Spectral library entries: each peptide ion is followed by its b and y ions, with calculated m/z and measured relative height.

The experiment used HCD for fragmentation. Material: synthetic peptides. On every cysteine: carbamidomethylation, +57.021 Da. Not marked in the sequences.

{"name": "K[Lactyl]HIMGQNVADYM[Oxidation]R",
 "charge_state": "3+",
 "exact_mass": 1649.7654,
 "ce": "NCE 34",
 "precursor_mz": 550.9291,
 "peak_list": [[881.430, 58, "b7"], [770.350, 1000, "y6"], [767.387, 43, "b6"], [671.282, 87, "y5"], [657.302, 25, "y11(2+)"], [600.245, 44, "y4"], [582.307, 22, "b4"], [485.218, 19, "y3"], [451.266, 103, "b3"], [338.182, 113, "b2"], [175.119, 162, "y1"]]}

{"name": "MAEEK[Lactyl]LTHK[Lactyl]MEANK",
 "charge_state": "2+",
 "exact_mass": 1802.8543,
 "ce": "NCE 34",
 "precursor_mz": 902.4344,
 "peak_list": [[1657.756, 107, "b13"], [1601.784, 90, "y12"], [1543.713, 241, "b12"], [1472.676, 471, "b11"], [1343.633, 390, "b10"], [1212.593, 542, "b9"], [1143.583, 738, "y9"], [1030.499, 1000, "y8"], [1012.477, 412, "b8"], [929.451, 672, "y7"], [875.418, 72, "b7"], [836.914, 199, "y13(2+)"], [801.396, 190, "y12(2+)"], [792.392, 800, "y6"], [774.370, 123, "b6"], [772.360, 34, "b12(2+)"], [736.874, 139, "y11(2+)"], [672.353, 187, "y10(2+)"], [661.286, 242, "b5"], [606.800, 141, "b9(2+)"], [592.276, 460, "y5"], [572.295, 55, "y9(2+)"], [461.235, 360, "y4"], [461.170, 322, "b4"], [332.193, 565, "y3"], [332.127, 547, "b3"], [261.156, 708, "y2"], [203.085, 729, "b2"], [147.113, 473, "y1"]]}

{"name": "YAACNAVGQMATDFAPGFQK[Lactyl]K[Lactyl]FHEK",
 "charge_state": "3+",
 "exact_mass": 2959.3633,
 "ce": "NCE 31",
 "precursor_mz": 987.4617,
 "peak_list": [[1894.933, 23, "y15"], [1823.896, 39, "y14"], [1722.849, 30, "y13"], [1607.822, 37, "y12"], [1460.753, 153, "y11"], [1399.157, 5, "y24(2+)"], [1389.716, 1000, "y10"], [1292.663, 84, "y9"], [1248.105, 7, "y21(2+)"], [1235.642, 43, "y8"], [1191.083, 5, "y20(2+)"], [1155.565, 95, "y19(2+)"], [1106.031, 111, "y18(2+)"], [1088.573, 108, "y7"], [1077.520, 19, "y17(2+)"], [1013.491, 25, "y16(2+)"], [960.515, 113, "y6"], [947.970, 60, "y15(2+)"], [861.928, 10, "y13(2+)"], [807.345, 113, "b8"], [804.414, 47, "y12(2+)"], [760.399, 188, "y5"], [750.324, 7, "b7"], [730.880, 75, "y11(2+)"], [695.362, 792, "y10(2+)"], [651.255, 7, "b6"], [646.835, 43, "y9(2+)"], [618.325, 47, "y8(2+)"], [560.283, 143, "y4"], [544.790, 24, "y7(2+)"], [480.761, 16, "y6(2+)"], [413.214, 175, "y3"], [306.145, 193, "b3"], [276.155, 79, "y2"], [235.108, 411, "b2"], [207.111, 327, "y3(2+)"], [147.113, 91, "y1"]]}

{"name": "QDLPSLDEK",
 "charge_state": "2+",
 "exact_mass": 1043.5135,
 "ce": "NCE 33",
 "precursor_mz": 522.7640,
 "peak_list": [[916.462, 106, "y8"], [801.435, 214, "y7"], [688.351, 1000, "y6"], [591.298, 283, "y5"], [541.262, 19, "b5"], [504.266, 123, "y4"], [391.182, 150, "y3"], [357.177, 170, "b3"], [344.679, 293, "y6(2+)"], [276.155, 585, "y2"], [244.093, 368, "b2"], [147.113, 820, "y1"]]}

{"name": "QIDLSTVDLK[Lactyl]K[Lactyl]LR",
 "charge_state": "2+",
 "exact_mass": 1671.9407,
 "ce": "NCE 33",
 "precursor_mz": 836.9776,
 "peak_list": [[1544.889, 29, "y12"], [1431.805, 817, "y11"], [1316.778, 272, "y10"], [1203.694, 1000, "y9"], [1116.662, 563, "y8"], [1015.615, 378, "y7"], [916.546, 700, "y6"], [801.519, 422, "y5"], [688.435, 196, "y4"], [557.293, 19, "b5"], [488.319, 177, "y3"], [470.261, 70, "b4"], [357.177, 245, "b3"], [288.203, 115, "y2"], [242.150, 145, "b2"], [175.119, 290, "y1"]]}

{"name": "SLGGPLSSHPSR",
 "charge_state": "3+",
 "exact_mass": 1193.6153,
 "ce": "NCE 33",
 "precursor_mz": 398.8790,
 "peak_list": [[933.479, 11, "b10"], [880.464, 24, "y8"], [783.411, 319, "y7"], [670.327, 1000, "y6"], [612.335, 13, "b7"], [583.295, 344, "y5"], [554.299, 21, "y11(2+)"], [497.757, 69, "y10(2+)"], [496.263, 204, "y4"], [469.246, 42, "y9(2+)"], [440.735, 179, "y8(2+)"], [412.219, 15, "b5"], [392.209, 55, "y7(2+)"], [359.204, 472, "y3"], [335.667, 75, "y6(2+)"], [315.166, 46, "b4"], [262.151, 37, "y2"], [258.145, 153, "b3"], [248.635, 29, "y4(2+)"], [201.123, 224, "b2"], [175.119, 293, "y1"]]}

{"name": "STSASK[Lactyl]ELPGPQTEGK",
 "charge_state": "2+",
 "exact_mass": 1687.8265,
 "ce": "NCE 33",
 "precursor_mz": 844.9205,
 "peak_list": [[1413.722, 15, "y13"], [1342.685, 80, "y12"], [1255.653, 69, "y11"], [1055.537, 107, "y10"], [926.494, 131, "y9"], [876.431, 13, "b8"], [813.410, 1000, "y8"], [763.347, 36, "b7"], [716.357, 83, "y7"], [659.336, 111, "y6"], [564.283, 71, "b11(2+)"], [434.225, 62, "y4"], [434.188, 15, "b5"], [347.156, 21, "b4"], [333.177, 20, "y3"], [276.119, 15, "b3"], [204.134, 50, "y2"], [189.087, 32, "b2"], [147.113, 126, "y1"]]}